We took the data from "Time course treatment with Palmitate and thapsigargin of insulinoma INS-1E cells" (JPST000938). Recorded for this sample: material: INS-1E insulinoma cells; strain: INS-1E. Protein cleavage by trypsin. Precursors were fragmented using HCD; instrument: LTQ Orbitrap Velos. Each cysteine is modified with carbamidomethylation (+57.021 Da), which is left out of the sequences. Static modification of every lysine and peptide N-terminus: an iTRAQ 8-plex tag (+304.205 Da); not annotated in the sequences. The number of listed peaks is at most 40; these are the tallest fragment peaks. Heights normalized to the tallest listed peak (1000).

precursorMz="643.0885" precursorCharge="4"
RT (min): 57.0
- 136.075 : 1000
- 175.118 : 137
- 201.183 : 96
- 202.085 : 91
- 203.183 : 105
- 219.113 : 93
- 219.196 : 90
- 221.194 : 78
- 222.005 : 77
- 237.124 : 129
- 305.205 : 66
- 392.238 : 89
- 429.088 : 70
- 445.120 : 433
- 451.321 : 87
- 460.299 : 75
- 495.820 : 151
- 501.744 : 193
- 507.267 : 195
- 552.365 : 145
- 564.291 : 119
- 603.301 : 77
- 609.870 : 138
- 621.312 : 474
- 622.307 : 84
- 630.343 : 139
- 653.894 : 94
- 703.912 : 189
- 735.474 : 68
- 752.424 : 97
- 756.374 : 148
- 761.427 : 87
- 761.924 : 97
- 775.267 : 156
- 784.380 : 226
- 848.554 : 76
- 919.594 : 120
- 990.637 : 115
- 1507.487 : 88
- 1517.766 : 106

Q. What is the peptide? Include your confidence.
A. SDGGYTYDTSDLAAIKQR
Confidence: high
Also possible: n/a

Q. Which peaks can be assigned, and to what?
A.
- Imm-Y, 136.075
- y1, 175.118
- b1, 392.238
- y5^2, 460.299
- y6^2, 495.820
- b2, 507.267
- y7^2, 552.365
- b3, 564.291
- b4-H2O, 603.301
- y8^2, 609.870
- b4, 621.312
- b4+i, 622.307
- y10^2, 703.912
- y3, 735.474
- y11-H2O^2, 752.424
- a5, 756.374
- y11^2, 761.427
- y11^2+i, 761.924
- b5, 784.380
- y4, 848.554
- y5, 919.594
- y6, 990.637

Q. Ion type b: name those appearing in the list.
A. b1, b2, b3, b4 and b5.

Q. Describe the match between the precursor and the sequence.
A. The deviation from the calculated m/z of 643.0893 is -1.3 ppm.

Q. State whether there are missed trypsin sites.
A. 1: after K16.

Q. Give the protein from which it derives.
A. Arginine--tRNA ligase, cytoplasmic (Rars1, P40329, Rattus norvegicus), residues 378 to 395.